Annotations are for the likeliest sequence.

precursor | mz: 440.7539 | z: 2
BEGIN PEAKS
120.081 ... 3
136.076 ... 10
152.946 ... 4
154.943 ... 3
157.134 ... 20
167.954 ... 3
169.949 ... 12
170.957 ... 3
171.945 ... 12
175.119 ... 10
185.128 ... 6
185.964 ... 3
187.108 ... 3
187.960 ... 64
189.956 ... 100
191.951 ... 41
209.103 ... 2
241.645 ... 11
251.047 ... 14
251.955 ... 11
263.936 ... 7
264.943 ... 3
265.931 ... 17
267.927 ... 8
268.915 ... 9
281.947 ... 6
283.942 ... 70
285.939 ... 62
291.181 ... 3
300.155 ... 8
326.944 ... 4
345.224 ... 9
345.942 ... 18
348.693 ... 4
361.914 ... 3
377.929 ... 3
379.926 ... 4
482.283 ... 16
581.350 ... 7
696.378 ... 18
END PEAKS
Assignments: 157.134 a2, 175.119 y1, 185.128 b2, 241.645 y4 2+, 291.181 y5 2+, 300.155 b3, 345.224 y3, 348.693 y6 2+, 482.283 y4, 581.350 y5, 696.378 y6
Match: ALDVHAVR, 99%
Molecular formula: C38H65N13O11 | Precursor error: +0.7 ppm | Matched intensity: 18% | Cleavages seen: 5 of 7 | Taxon: Salpingoeca rosetta | Precursor neutral mass: 879.493 Da

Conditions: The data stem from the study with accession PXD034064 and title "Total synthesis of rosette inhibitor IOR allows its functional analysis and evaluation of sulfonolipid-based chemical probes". Enzymatic digestion was performed using trypsin.